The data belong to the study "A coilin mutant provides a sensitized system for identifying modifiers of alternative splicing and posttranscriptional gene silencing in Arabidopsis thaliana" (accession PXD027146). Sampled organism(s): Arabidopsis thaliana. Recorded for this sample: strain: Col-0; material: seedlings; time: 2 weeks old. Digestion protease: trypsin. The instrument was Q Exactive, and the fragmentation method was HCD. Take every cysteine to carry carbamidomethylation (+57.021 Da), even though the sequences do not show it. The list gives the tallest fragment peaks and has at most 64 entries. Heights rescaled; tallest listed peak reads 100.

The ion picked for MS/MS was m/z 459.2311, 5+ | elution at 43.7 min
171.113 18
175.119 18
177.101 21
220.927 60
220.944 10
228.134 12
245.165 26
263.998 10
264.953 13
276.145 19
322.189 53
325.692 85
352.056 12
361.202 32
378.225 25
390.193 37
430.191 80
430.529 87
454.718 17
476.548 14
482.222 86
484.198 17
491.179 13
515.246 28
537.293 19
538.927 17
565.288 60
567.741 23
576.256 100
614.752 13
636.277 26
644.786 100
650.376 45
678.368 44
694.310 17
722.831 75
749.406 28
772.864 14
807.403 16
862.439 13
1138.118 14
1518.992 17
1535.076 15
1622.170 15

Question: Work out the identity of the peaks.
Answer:
ion	m/z
y10++	644.786
y9++	576.256
y10+++ isotope	430.529
y12+++	482.222
y10+++	430.191
y12++	722.831
b5+	565.288
y2+	322.189
a6+	650.376
b6+	678.368
y6++	390.193
b3+	361.202
y13+++	515.246
b7+	749.406
y10-NH3++	636.277
y9-NH3++	567.741
a2+	177.101
a5+	537.293
y1+	175.119
GL internal	171.113
y11++	694.310
y7++	454.718
y14+++	538.927
AVG internal	228.134

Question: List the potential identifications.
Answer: {"GFRFGLAVGVHNEEGRDEFR": 0.99}

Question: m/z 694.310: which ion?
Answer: The peak at m/z 694.310 is assigned to y11++, which represents the last 11 residues (VHNEEGRDEFR), charge 2+.

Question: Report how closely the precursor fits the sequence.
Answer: Computed m/z 459.2312, giving -0.2 ppm error.

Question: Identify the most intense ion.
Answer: The ion observed at m/z 644.786 is y10++. It represents the last 10 residues (HNEEGRDEFR), charge 2+.